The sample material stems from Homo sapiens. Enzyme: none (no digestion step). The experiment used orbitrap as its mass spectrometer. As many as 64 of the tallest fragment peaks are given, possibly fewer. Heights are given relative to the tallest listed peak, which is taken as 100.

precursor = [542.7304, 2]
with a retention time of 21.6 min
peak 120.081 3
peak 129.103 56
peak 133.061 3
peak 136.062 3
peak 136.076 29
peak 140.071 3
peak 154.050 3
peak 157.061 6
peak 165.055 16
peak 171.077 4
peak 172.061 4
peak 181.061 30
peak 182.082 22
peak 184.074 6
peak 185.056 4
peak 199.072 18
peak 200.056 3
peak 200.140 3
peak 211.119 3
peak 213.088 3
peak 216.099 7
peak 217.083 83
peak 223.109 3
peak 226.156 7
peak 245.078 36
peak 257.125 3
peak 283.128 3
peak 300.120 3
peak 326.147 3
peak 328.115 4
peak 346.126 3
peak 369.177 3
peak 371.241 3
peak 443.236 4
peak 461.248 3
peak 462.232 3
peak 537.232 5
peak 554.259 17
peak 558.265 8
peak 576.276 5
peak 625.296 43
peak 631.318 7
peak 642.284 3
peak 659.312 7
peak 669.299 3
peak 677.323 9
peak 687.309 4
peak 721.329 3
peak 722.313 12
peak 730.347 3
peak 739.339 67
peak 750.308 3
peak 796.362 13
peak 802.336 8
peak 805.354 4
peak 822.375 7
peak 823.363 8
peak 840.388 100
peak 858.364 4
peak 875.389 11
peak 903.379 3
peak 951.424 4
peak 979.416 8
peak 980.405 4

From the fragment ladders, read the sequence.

The neutral mass is 1083.446 Da for the 2+ precursor at m/z 542.7304.

y-ion ladder, read starting at the C-terminus, from H2O plus a proton (19.018):
y1 182.082: +163.064 = Y
y2 283.128: +101.046 = T
y4 554.259: +271.131 = possibly D + R
y5 625.296: +71.037 = A
y6 739.339: +114.043 = N
y7 840.388: +101.049 = T
Beyond the last y ion, up to the whole peptide (MH+): 244.07 = possibly D + E

b ions: N-terminus first, starting mass one proton (1.007):
b2 245.078: +244.071 = possibly D + E, or M(+15.99) + P
b3 346.126: +101.048 = T
b ion 687.309: +341.183 = an open gap
b ion 802.336: +115.027 = D
b ion 903.379: +101.043 = T
Gap between the last b ion and the whole peptide (MH+, less water): 163.06 = Y

From b 687.309, y 554.259 and the neutral mass: 156.11 = R

That gives [244.071]TNARDTY; these steps do not settle the rest.

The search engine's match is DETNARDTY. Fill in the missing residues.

The gap of 244.071 is DE, calculated 244.070.
The peptide's calculated mass is 1083.447 Da.

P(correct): 0.99
Peaks accounted for: y7 (840.388); a2 (217.083); y6 (739.339); y5 (625.296); b2 (245.078); immonium Y (136.076); y1 (182.082); y4 (554.259); y6-NH3 (722.313); a8 (875.389); b7 (802.336); y7-NH3 (823.363); a6 (659.312); int. TN (216.099); y7-H2O (822.375); y4-NH3 (537.232); y8-H2O (951.424); b3-H2O (328.115); int. TNAR (443.236); b6 (687.309); y2 (283.128); b8 (903.379); b6-H2O (669.299); y6-H2O (721.329); b3 (346.126)